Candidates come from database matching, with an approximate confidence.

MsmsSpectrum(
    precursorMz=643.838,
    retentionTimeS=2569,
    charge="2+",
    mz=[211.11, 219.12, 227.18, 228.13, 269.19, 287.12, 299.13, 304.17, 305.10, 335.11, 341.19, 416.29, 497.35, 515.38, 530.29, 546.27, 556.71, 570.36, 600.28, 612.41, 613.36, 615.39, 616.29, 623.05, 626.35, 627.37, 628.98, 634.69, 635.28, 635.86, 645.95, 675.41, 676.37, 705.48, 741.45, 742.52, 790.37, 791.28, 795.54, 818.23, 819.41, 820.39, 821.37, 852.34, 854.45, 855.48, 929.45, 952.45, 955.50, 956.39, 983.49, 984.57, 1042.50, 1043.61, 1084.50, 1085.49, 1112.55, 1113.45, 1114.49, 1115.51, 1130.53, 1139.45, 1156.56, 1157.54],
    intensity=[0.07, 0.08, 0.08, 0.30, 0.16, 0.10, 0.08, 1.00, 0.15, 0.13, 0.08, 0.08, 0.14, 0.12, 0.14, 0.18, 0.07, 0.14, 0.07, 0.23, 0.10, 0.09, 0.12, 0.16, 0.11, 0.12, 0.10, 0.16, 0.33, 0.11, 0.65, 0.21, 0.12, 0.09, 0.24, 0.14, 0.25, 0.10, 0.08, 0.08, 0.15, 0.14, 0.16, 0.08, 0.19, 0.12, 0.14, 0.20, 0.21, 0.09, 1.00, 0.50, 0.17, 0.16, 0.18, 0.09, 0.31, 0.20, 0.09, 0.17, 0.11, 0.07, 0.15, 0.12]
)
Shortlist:
1. INLRDELEER - high
Mods: none
Formula: C53H91N17O20
Explained intensity: 58%
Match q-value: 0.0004
Order not fixed by the main ion series: I1-N2
Identified fragments:
- 304.17: y2
- 546.27: y4
- 675.41: y5
- 790.37: y6
- 530.29: y8^2
- 228.13: b2
- 341.19: b3
- 497.35: b4
- 612.41: b5
- 741.45: b6
- 854.45: b7
- 983.49: b8
- 1112.55: b9
- 556.71: b9^2
- 287.12: y2-NH3
- 416.29: y3-NH3
- 929.45: y7-NH3
- 1042.50: y8-NH3
- 1156.56: y9-NH3
- 211.11: b2-NH3
- 955.50: a8
- 634.69: prec-H2O^2
- 613.36: b5 isotope
- 742.52: b6 isotope
- 791.28: y6 isotope
- 855.48: b7 isotope
- 984.57: b8 isotope
- 1113.45: b9 isotope
- 1157.54: y9-NH3 isotope

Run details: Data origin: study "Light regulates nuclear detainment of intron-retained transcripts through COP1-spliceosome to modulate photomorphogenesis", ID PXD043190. The sample material stems from Arabidopsis thaliana. Conditions of this sample: genotype: DCS6 overexpression (YFP tag); treatment: immunoprecipitation bait DCS6 (YFP tag). Peptides were produced with trypsin as the protease. Instrument: Orbitrap Fusion; fragmentation: HCD. The fragment scans are low resolution (about ±0.5 m/z).